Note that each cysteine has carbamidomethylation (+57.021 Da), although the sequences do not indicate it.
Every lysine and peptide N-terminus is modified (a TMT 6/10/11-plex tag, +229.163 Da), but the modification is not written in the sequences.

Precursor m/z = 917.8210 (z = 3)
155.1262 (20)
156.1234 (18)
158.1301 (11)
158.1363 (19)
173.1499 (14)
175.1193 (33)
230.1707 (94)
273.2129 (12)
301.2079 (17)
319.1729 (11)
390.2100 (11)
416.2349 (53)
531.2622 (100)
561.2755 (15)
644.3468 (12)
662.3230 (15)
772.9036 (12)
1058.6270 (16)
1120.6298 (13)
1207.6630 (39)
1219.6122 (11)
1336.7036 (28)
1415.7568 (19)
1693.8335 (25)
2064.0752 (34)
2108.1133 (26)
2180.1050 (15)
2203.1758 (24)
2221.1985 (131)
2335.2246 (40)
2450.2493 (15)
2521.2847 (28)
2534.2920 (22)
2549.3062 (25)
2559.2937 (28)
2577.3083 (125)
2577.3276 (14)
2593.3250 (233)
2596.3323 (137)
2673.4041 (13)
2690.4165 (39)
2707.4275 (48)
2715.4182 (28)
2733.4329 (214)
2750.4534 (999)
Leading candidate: ADDLGKGGNEESTKTGNAGSR
Probability: 99%
Next best: n/a
PTMs: only the fixed ones
Precursor error: +0.3 ppm
Source protein: Superoxide dismutase [Cu-Zn] (SOD1, P00441)
Protein positions: 124-144
Protein's organism: Homo sapiens
Peaks accounted for:
155.1262 (20) = ?
156.1234 (18) = ?
158.1301 (11) = ?
158.1363 (19) = ?
173.1499 (14) = ?
175.1193 (33) = y_1
230.1707 (94) = tag ion
273.2129 (12) = a_1
301.2079 (17) = b_1
319.1729 (11) = y_3
390.2100 (11) = y_4
416.2349 (53) = b_2
531.2622 (100) = b_3
561.2755 (15) = y_6
644.3468 (12) = b_4
662.3230 (15) = y_7
772.9036 (12) = b_11++
1058.6270 (16) = b_6
1120.6298 (13) = y_9
1207.6630 (39) = y_10
1219.6122 (11) = ?
1336.7036 (28) = y_11
1415.7568 (19) = b_10
1693.8335 (25) = y_15
2064.0752 (34) = ?
2108.1133 (26) = y_17
2180.1050 (15) = ?
2203.1758 (24) = y_18-H2O
2221.1985 (131) = y_18
2335.2246 (40) = ?
2450.2493 (15) = ?
2521.2847 (28) = ?
2534.2920 (22) = ?
2549.3062 (25) = ?
2559.2937 (28) = ?
2577.3083 (125) = ?
2577.3276 (14) = b_20
2593.3250 (233) = ?
2596.3323 (137) = ?
2673.4041 (13) = ?
2690.4165 (39) = ?
2707.4275 (48) = ?
2715.4182 (28) = ?
2733.4329 (214) = ?
2750.4534 (999) = ?

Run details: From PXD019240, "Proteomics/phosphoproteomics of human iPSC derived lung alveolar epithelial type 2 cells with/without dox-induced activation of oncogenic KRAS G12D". In terms of species, the sample is from Homo sapiens. Conditions of this sample: strain: iPSC line with NKX2-1 GFP and SFTPC tdTomato reporters; material: iPSC-derived alveolar epithelial type 2 cells; genotype: doxycycline-inducible KRAS G12D in AAVS1; extract: whole proteome; tmt mix: doxycycline vs vehicle. Digestion was done with trypsin. Acquisition was done on Q Exactive HF-X. The software merged each recognised isotope cluster into one peak at charge 1.